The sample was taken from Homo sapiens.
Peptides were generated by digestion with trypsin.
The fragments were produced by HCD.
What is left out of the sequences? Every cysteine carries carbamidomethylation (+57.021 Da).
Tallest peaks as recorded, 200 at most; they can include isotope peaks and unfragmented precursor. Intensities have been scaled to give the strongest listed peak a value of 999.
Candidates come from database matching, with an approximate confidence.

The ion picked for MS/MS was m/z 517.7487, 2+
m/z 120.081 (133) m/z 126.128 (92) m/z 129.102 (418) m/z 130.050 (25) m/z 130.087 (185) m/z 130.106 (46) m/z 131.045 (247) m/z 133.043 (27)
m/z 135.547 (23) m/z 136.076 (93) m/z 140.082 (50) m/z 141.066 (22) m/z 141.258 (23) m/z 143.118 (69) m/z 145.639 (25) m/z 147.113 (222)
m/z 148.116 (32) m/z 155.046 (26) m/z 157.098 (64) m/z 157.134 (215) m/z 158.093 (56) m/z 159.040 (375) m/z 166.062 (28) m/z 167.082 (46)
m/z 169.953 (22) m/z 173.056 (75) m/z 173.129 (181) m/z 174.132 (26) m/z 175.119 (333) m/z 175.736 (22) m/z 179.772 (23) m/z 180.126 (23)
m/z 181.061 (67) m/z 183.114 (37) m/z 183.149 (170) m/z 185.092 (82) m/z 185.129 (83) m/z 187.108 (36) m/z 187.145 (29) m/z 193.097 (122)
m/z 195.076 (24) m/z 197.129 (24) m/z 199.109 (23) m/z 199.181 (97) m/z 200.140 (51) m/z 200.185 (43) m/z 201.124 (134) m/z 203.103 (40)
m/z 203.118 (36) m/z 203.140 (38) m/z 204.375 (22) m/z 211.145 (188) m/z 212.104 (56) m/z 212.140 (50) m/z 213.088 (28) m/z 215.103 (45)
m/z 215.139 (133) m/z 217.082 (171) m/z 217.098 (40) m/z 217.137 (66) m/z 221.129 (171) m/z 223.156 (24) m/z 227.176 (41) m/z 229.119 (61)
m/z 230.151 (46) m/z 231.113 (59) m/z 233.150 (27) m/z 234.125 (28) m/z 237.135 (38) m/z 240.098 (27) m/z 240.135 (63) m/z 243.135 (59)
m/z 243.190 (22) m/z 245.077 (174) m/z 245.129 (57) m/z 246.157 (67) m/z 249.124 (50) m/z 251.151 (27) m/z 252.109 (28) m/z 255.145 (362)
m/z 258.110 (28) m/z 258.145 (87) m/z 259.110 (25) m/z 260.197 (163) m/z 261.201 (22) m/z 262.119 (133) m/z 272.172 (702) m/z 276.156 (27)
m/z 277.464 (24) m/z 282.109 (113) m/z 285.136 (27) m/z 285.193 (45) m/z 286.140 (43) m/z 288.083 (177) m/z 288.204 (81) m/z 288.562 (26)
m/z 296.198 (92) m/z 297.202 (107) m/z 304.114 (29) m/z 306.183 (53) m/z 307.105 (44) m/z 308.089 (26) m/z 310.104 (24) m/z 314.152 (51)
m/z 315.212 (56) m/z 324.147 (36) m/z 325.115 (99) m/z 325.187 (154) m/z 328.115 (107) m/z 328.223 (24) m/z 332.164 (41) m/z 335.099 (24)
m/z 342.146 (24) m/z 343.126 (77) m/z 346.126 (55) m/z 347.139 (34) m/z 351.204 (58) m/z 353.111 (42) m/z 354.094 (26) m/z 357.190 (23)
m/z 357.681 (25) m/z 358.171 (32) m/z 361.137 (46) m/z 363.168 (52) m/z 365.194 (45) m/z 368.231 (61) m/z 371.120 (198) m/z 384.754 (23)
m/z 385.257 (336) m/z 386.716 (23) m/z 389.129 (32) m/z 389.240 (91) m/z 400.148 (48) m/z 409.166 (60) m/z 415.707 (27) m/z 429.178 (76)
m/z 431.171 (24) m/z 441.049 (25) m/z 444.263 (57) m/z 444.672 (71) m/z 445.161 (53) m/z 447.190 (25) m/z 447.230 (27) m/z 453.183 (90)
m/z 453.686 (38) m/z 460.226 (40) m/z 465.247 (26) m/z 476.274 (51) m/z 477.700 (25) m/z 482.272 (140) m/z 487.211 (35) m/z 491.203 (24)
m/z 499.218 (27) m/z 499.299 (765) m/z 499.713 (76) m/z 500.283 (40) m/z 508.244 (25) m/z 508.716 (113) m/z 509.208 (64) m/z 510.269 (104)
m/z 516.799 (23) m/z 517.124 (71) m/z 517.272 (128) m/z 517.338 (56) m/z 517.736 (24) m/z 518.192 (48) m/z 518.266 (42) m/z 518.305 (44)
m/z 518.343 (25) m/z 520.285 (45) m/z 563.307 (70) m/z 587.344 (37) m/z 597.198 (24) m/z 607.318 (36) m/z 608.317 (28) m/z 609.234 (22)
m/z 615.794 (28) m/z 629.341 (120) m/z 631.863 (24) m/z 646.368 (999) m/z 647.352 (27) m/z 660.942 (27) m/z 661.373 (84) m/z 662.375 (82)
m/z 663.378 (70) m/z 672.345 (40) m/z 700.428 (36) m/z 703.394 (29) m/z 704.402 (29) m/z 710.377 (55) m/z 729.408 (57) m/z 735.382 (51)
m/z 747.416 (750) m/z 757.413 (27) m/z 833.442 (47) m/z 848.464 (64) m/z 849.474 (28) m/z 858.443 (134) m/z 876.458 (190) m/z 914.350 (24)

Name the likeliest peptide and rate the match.
[Carbamyl]-DETFNLPR (confidence 99%)

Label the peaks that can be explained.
{"120.081": "Imm-F", "131.045": "a1", "158.093": "y1-NH3", "159.040": "b1", "175.119": "y1", "183.149": "internal LP-CO", "211.145": "internal LP", "221.129": "internal TF-CO", "231.113": "internal TF-H2O", "234.125": "internal FN-CO", "249.124": "internal TF", "255.145": "y2-NH3", "262.119": "internal FN", "272.172": "y2", "288.083": "b2", "325.187": "internal NLP", "361.137": "a3", "363.168": "internal TFN", "368.231": "y3-NH3", "371.120": "b3-H2O", "385.257": "y3", "389.129": "b3", "482.272": "y4-NH3", "499.299": "y4", "629.341": "y5-NH3", "646.368": "y5", "729.408": "y6-H2O", "747.416": "y6", "858.443": "y7-H2O", "876.458": "y7"}